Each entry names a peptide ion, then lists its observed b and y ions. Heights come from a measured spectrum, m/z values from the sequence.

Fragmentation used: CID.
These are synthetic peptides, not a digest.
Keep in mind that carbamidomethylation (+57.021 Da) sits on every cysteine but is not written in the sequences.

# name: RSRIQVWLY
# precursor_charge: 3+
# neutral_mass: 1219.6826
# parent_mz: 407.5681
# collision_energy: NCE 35
Mass, I(rel), Annotation
1064.59, 1, y8
1039.62, 1, b8
740.45, 1, b6
641.38, 1, b5
580.31, 1, y4
532.80, 1, y8(2+)
520.31, 100, b8(2+)
489.28, 1, y7(2+)
481.24, 1, y3
463.77, 3, b7(2+)
370.73, 2, b6(2+)
321.20, 1, b5(2+)
295.17, 6, y2
244.14, 1, b2
182.08, 20, y1

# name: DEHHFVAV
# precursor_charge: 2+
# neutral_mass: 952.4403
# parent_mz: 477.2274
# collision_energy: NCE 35
Mass, I(rel), Annotation
838.42, 1, y7
836.37, 9, b7
765.33, 36, b6
709.38, 2, y6
666.26, 6, b5
572.32, 1, y5
519.19, 2, b4
435.26, 2, y4
418.69, 100, b7(2+)
383.17, 20, b6(2+)
382.14, 1, b3
355.19, 3, y6(2+)
333.64, 2, b5(2+)
288.19, 2, y3
260.10, 1, b4(2+)
245.08, 1, b2
189.12, 15, y2

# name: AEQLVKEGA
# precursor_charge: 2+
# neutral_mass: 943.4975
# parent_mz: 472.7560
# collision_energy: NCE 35
Mass, I(rel), Annotation
873.47, 1, y8
855.46, 6, b8
798.44, 17, b7
744.43, 40, y7
669.39, 9, b6
616.37, 65, y6
541.30, 72, b5
503.28, 84, y5
442.23, 49, b4
437.24, 6, y8(2+)
428.23, 30, b8(2+)
404.21, 100, y4
399.72, 3, b7(2+)
372.72, 77, y7(2+)
335.20, 1, b6(2+)
329.15, 42, b3
308.69, 1, y6(2+)
276.12, 12, y3
252.14, 1, y5(2+)
201.09, 28, b2
147.08, 4, y2

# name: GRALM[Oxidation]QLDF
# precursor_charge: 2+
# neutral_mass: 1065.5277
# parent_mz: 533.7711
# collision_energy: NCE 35
Mass, I(rel), Annotation
901.46, 22, b8
853.41, 2, y7
786.43, 40, b7
782.38, 1, y6
673.35, 9, b6
669.29, 4, y5
545.29, 13, b5
522.26, 6, y4
505.26, 1, y8(2+)
451.23, 100, b8(2+)
398.25, 6, b4
394.20, 6, y3
393.72, 12, b7(2+)
337.18, 2, b6(2+)
285.17, 1, b3
281.11, 23, y2
273.15, 1, b5(2+)
214.13, 2, b2
199.63, 1, b4(2+)
166.09, 7, y1

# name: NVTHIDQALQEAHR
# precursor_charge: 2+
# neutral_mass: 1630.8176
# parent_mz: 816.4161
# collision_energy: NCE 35
Mass, I(rel), Annotation
1457.71, 12, b13
1418.71, 8, y12
1320.65, 9, b12
1317.67, 15, y11
1249.62, 13, b11
1180.61, 48, y10
1120.57, 14, b10
1067.52, 100, y9
992.52, 14, b9
952.50, 52, y8
879.43, 15, b8
824.44, 18, y7
808.39, 31, b7
759.39, 8, y13(2+)
753.40, 27, y6
729.36, 1, b13(2+)
709.86, 93, y12(2+)
680.34, 35, b6
660.83, 2, b12(2+)
659.34, 62, y11(2+)
640.32, 26, y5
625.31, 1, b11(2+)
590.81, 5, y10(2+)
565.31, 26, b5
534.27, 1, y9(2+)
512.26, 16, y4
496.76, 1, b9(2+)
476.75, 1, y8(2+)
452.23, 16, b4
440.22, 1, b8(2+)
383.21, 14, y3
315.17, 1, b3
312.18, 6, y2

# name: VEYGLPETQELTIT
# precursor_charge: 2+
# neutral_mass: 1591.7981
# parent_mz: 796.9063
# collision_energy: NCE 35
Mass, I(rel), Annotation
1473.75, 1, b13
1360.66, 13, b12
1259.62, 11, b11
1201.63, 7, y11
1146.53, 5, b10
1144.61, 3, y10
1031.53, 100, y9
1017.49, 8, b9
934.47, 1, y8
889.43, 4, b8
805.43, 1, y7
788.38, 19, b7
704.38, 4, y6
659.34, 2, b6
576.32, 4, y5
562.29, 60, b5
449.20, 3, b4
447.28, 2, y4
392.18, 4, b3
334.20, 4, y3
233.15, 1, y2
229.12, 1, b2

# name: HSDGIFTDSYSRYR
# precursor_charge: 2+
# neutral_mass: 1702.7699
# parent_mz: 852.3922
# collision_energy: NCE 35
Mass, I(rel), Annotation
1566.72, 1, y13
1529.67, 2, b13
1479.69, 1, y12
1366.60, 1, b12
1364.66, 2, y11
1307.64, 1, y10
1210.50, 1, b11
1194.55, 1, y9
1123.47, 1, b10
1047.49, 1, y8
960.41, 1, b9
946.44, 1, y7
873.37, 18, b8
831.41, 33, y6
783.86, 2, y13(2+)
765.34, 2, b13(2+)
758.35, 1, b7
744.38, 1, y5
740.35, 8, y12(2+)
682.83, 100, y11(2+)
657.30, 3, b6
654.32, 1, y10(2+)
597.78, 1, y9(2+)
581.32, 1, y4
562.24, 1, b10(2+)
524.25, 1, y8(2+)
510.23, 3, b5
494.28, 1, y3
480.71, 1, b9(2+)
473.72, 1, y7(2+)
437.19, 1, b8(2+)
397.15, 1, b4
340.13, 2, b3
338.18, 1, y2

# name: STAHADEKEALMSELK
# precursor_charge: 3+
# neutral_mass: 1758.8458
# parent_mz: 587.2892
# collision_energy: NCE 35
Mass, I(rel), Annotation
1284.59, 1, b12
1153.55, 1, b11
1048.57, 1, y9
1040.46, 1, b10
969.43, 2, b9
920.48, 40, y8
840.38, 15, b8
836.91, 1, y15(2+)
807.38, 18, b15(2+)
791.43, 40, y7
786.39, 57, y14(2+)
750.87, 100, y13(2+)
750.84, 100, b14(2+)
720.40, 37, y6
712.29, 28, b7
686.31, 5, b13(2+)
682.34, 36, y12(2+)
646.82, 11, y11(2+)
642.80, 14, b12(2+)
607.31, 48, y5
589.31, 1, y10(2+)
583.25, 9, b6
577.28, 39, b11(2+)
524.79, 58, y9(2+)
520.74, 20, b10(2+)
485.22, 34, b9(2+)
476.27, 43, y4
468.22, 16, b5
420.70, 6, b8(2+)
397.18, 19, b4
396.22, 3, y7(2+)
389.24, 3, y3
360.70, 5, y6(2+)
356.65, 1, b7(2+)
304.16, 1, y5(2+)
292.13, 1, b6(2+)
260.20, 32, y2
260.12, 32, b3
199.10, 1, b4(2+)
195.12, 1, y3(2+)
189.09, 2, b2

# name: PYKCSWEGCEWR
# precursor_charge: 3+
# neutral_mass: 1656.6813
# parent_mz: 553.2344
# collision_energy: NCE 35
Mass, I(rel), Annotation
1269.48, 3, y9
1168.46, 1, b9
1109.45, 1, y8
1022.41, 2, y7
1008.42, 1, b8
951.40, 5, b7
836.34, 32, y6
822.36, 7, b6
780.82, 57, y11(2+)
742.29, 2, b11(2+)
707.29, 100, y5
699.29, 55, y10(2+)
650.27, 19, y4
649.25, 9, b10(2+)
636.28, 6, b5
635.24, 7, y9(2+)
584.73, 2, b9(2+)
549.25, 1, b4
511.71, 6, y7(2+)
504.72, 8, b8(2+)
490.24, 25, y3
476.21, 21, b7(2+)
411.68, 15, b6(2+)
389.22, 8, b3
361.20, 23, y2
354.15, 4, y5(2+)
325.64, 6, y4(2+)
275.13, 2, b4(2+)
261.12, 7, b2
195.11, 1, b3(2+)
181.10, 1, y2(2+)
175.12, 5, y1

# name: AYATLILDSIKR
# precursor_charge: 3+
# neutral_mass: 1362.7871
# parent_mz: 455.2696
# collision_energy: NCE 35
Mass, I(rel), Annotation
1129.69, 1, y10
957.61, 1, y8
948.50, 1, b9
861.47, 1, b8
844.53, 1, y7
746.44, 1, b7
731.44, 1, y6
646.88, 3, y11(2+)
633.36, 1, b6
618.36, 1, y5
595.34, 1, b11(2+)
565.35, 100, y10(2+)
529.83, 16, y9(2+)
520.28, 1, b5
503.33, 1, y4
479.31, 5, y8(2+)
422.77, 3, y7(2+)
416.30, 1, y3
407.19, 1, b4
366.22, 1, y6(2+)
309.68, 1, y5(2+)
306.14, 3, b3
303.21, 1, y2
252.17, 1, y4(2+)
235.11, 12, b2
175.12, 1, y1
152.11, 1, y2(2+)

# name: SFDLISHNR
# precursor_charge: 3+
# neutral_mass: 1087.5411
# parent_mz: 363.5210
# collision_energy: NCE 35
Mass, I(rel), Annotation
800.39, 1, b7
739.42, 1, y6
663.33, 1, b6
626.34, 1, y5
576.30, 1, b5
513.25, 4, y4
501.26, 7, y8(2+)
463.22, 1, b4
427.73, 100, y7(2+)
426.22, 1, y3
400.70, 1, b7(2+)
370.21, 2, y6(2+)
350.13, 1, b3
313.67, 4, y5(2+)
289.16, 1, y2
257.13, 1, y4(2+)
235.11, 9, b2
213.61, 1, y3(2+)
175.12, 1, y1
145.08, 1, y2(2+)

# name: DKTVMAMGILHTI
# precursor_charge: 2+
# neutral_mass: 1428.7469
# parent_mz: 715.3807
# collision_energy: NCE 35
Mass, I(rel), Annotation
1314.73, 1, y12
1298.66, 1, b12
1197.61, 14, b11
1186.63, 47, y11
1085.58, 33, y10
1060.55, 38, b10
986.52, 70, y9
947.47, 32, b9
855.48, 62, y8
834.38, 13, b8
784.44, 42, y7
777.36, 40, b7
657.87, 53, y12(2+)
653.40, 55, y6
649.83, 100, b12(2+)
646.32, 26, b6
599.31, 37, b11(2+)
596.38, 13, y5
575.29, 23, b5
543.30, 2, y10(2+)
530.78, 2, b10(2+)
493.76, 1, y9(2+)
483.29, 14, y4
474.24, 2, b9(2+)
444.25, 20, b4
428.24, 1, y8(2+)
389.19, 1, b7(2+)
370.21, 16, y3
345.18, 11, b3
327.20, 6, y6(2+)
244.13, 16, b2
233.15, 5, y2

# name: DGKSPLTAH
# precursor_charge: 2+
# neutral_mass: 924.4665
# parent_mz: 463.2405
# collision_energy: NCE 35
Mass, I(rel), Annotation
810.45, 1, y8
770.40, 33, b8
753.43, 7, y7
699.37, 3, b7
625.33, 49, y6
598.32, 6, b6
538.30, 52, y5
485.24, 1, b5
405.73, 95, y8(2+)
388.18, 30, b4
385.71, 19, b8(2+)
377.22, 18, y7(2+)
350.19, 16, b7(2+)
328.16, 10, y3
313.17, 1, y6(2+)
301.15, 11, b3
243.12, 100, b5(2+)
227.11, 11, y2
221.13, 1, y4(2+)
173.06, 2, b2
156.08, 39, y1